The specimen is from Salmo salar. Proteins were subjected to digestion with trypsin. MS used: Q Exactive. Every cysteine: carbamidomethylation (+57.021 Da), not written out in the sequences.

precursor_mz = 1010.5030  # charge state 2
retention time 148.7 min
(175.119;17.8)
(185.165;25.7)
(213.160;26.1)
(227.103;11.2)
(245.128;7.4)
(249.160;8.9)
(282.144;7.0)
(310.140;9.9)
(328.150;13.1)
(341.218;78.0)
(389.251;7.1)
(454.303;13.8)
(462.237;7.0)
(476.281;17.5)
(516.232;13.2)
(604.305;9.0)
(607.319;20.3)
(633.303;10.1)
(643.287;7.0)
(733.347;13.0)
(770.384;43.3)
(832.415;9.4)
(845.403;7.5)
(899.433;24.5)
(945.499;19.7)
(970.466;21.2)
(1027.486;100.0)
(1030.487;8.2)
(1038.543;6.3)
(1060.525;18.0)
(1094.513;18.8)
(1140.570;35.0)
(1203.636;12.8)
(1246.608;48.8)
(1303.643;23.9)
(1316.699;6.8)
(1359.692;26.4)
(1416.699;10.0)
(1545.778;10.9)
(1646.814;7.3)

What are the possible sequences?
- FPETWIWDLVEVGESGR | very likely, 90%

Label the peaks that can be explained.
- 1246.608: y11
- 1359.692: y12
- 945.499: y9
- 1060.525: y10
- 175.119: y1
- 328.150: internal-PET
- 733.347: y7
- 1545.778: y13
- 310.140: internal-PET-H2O
- 832.415: y8
- 604.305: y6
- 245.128: b2
- 1646.814: y14
- 643.287: b5-H2O

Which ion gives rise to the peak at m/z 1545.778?
m/z 1545.778 = y13; the last 13 residues (WIWDLVEVGESGR), charge 1+.

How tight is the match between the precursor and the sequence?
The error is +8.7 ppm relative to the theoretical m/z of 1010.4942.